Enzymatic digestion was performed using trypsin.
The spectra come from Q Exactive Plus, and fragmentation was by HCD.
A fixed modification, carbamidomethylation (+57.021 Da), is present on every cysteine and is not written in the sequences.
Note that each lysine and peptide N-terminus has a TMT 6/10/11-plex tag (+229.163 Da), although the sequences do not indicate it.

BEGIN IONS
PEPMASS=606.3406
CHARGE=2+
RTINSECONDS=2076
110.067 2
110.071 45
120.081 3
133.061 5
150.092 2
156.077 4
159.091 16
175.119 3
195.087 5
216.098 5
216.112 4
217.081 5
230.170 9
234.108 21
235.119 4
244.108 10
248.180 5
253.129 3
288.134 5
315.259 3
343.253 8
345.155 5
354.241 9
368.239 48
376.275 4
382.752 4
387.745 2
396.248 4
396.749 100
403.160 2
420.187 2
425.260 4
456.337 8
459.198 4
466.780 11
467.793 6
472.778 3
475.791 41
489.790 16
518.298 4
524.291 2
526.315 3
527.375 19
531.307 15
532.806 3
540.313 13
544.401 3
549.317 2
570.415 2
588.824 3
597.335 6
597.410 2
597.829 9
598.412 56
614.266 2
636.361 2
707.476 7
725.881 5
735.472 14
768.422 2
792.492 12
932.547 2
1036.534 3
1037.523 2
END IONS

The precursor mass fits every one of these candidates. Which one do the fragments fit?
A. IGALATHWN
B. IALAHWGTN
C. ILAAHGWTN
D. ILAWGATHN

Best fit: C

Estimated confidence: 99%
Peak identities: b6 2+ at 396.749; b4 at 598.412; b5 2+ at 368.239; imm(H) at 110.071; y2 at 234.108; b3 at 527.375; imm(W) at 159.091; b7 2+ at 489.790; b8-H2O 2+ at 531.307; b5 at 735.472; b8 2+ at 540.313; b6 at 792.492; int. GW at 244.108; prec-NH3 2+ at 597.829; intact tag at 230.170; b2 at 456.337; b1 at 343.253; a5 at 707.476; prec-H2O 2+ at 597.335; y2-NH3 at 217.081; int. WT at 288.134; int. HG at 195.087; y2-H2O at 216.098; int. GWT at 345.155; y1 at 133.061; int. GW-CO at 216.112; y4-H2O at 459.198; a1 at 315.259; y3-NH3 at 403.160; y5 at 614.266; y3 at 420.187; a4 at 570.415; b6-H2O 2+ at 387.745